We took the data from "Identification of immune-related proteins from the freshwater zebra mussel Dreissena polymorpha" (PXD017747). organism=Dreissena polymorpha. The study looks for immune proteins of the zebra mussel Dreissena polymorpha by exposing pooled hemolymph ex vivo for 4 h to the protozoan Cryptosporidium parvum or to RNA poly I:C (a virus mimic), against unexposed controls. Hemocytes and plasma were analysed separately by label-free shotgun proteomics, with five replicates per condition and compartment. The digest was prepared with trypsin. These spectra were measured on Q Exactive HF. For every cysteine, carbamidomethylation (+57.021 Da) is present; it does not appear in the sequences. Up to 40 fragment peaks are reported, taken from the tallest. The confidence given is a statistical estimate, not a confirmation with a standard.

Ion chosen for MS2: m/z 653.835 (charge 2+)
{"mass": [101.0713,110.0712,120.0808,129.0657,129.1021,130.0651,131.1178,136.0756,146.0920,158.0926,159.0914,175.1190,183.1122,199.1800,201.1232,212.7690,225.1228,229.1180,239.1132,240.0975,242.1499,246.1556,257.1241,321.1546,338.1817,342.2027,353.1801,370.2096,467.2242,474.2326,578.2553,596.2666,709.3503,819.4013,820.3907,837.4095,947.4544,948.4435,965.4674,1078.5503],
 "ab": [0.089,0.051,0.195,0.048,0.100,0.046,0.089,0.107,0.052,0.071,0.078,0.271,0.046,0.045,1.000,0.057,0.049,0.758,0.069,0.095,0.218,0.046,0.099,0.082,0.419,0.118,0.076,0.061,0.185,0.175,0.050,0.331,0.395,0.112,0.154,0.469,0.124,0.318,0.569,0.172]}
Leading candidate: DLIQQIEEYR
Assignment confidence: firm
Not ruled out: none close
Calculated mass: 1305.6565 Da; Share of listed intensity explained: 83%; Bonds covered: 8 of 9; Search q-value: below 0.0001; Observed mass: 1305.655 Da; Order not shown by the fragments: D1-L2
Identified fragments: immonium Q at 101.0713, immonium Y at 136.0756, y1-17 at 158.0926, y1 at 175.1190, a2 at 201.1232, b2 at 229.1180, internal IQ at 242.1499, internal QQ at 257.1241, y2-17 at 321.1546, y2 at 338.1817, b3 at 342.2027, internal IQQ at 370.2096, y3 at 467.2242, y7-18(2+) at 474.2326, y4-18 at 578.2553, y4 at 596.2666, y5 at 709.3503, y6-18 at 819.4013, y6 at 837.4095, y7-18 at 947.4544, y7-17 at 948.4435, y7 at 965.4674, y8 at 1078.5503